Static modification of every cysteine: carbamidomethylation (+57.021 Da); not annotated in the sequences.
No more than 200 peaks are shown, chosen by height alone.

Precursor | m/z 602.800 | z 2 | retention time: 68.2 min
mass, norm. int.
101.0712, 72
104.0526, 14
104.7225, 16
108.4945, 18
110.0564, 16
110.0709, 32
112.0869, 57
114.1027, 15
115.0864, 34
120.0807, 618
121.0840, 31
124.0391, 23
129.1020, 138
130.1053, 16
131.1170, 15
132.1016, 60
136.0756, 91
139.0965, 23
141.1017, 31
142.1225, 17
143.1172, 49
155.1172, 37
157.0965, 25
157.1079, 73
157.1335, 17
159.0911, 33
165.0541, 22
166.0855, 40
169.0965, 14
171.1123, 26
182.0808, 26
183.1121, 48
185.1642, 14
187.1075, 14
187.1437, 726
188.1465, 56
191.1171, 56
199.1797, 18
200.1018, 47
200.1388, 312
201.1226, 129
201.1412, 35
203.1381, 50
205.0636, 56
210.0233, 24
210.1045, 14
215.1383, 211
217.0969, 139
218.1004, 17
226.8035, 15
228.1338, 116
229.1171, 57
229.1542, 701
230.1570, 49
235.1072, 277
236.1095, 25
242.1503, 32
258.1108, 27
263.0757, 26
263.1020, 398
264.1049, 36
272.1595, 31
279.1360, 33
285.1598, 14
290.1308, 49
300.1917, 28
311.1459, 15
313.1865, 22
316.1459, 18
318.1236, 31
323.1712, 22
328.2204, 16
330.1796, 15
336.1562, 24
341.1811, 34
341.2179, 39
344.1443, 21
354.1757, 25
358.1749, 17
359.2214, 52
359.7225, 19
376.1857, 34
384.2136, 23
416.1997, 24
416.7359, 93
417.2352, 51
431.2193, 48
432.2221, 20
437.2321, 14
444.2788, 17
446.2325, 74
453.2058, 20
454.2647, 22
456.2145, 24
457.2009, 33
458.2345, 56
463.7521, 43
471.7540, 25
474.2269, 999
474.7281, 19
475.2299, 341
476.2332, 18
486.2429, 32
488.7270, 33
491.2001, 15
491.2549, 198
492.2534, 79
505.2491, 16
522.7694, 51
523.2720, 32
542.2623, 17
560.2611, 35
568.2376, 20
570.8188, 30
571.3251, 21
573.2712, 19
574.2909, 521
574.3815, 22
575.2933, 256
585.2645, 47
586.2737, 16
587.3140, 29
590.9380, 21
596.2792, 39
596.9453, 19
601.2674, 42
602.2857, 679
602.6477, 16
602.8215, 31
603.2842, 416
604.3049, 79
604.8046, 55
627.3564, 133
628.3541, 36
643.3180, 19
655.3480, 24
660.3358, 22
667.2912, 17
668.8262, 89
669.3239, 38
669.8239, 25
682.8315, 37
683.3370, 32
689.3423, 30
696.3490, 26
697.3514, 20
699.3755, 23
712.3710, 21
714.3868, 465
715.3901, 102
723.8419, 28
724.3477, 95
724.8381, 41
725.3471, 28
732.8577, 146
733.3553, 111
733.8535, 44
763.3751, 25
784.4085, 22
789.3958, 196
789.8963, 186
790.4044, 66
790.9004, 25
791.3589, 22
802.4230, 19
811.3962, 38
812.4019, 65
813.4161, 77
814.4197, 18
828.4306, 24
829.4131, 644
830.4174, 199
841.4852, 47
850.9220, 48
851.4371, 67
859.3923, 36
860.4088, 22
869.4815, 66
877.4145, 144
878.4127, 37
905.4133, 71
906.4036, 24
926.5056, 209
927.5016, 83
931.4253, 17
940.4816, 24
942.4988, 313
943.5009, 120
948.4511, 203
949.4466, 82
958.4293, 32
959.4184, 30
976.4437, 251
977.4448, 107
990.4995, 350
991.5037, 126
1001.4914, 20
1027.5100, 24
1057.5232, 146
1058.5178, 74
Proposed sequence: FDIDSGRNAPL
P(correct): 0.99
Not ruled out: none found
Modified residues: none
Elemental formula: C52H81N15O18
Monoisotopic mass: 1203.5884 Da
Share of listed intensity explained: 34%
Bond coverage: 9 of 10
Precursor neutral mass: 1203.585 Da
Order taken from the database: G6-R7
Marked peaks:
132.1016	y(1)
229.1542	y(2)
300.1917	y(3)
627.3564	y(6)
714.3868	y(7)
829.4131	y(8)
942.4988	y(9)
471.7540	y(9)(2+)
1057.5232	y(10)
263.1020	b(2)
376.1857	b(3)
791.3589	b(7)
905.4133	b(8)
453.2058	b(8)(2+)
976.4437	b(9)
488.7270	b(9)(2+)
811.3962	y(8)-H2O
358.1749	b(3)-H2O
958.4293	b(9)-H2O
959.4184	b(9)-NH3
235.1072	a(2)
763.3751	a(7)
877.4145	a(8)
948.4511	a(9)
344.1443	DID internal
112.0869	imm. R-NH3
120.0807	imm. F
121.0840	imm. F+i
230.1570	y(2)+i
236.1095	a(2)+i
264.1049	b(2)+i
628.3541	y(6)+i
715.3901	y(7)+i
830.4174	y(8)+i
878.4127	a(8)+i
943.5009	y(9)+i
949.4466	a(9)+i
977.4448	b(9)+i
1058.5178	y(10)+i

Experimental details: Sample origin: Homo sapiens. Sample details: material: prefrontal cortex, sarkosyl-insoluble filament extract; clinical group: FTLD-TDP type C; extract: sarkosyl-insoluble, chymotrypsin digest; fraction: 2. Proteolytic enzyme: chymotrypsin. Mass spectrometer: Q Exactive Plus. Fragmentation method: HCD.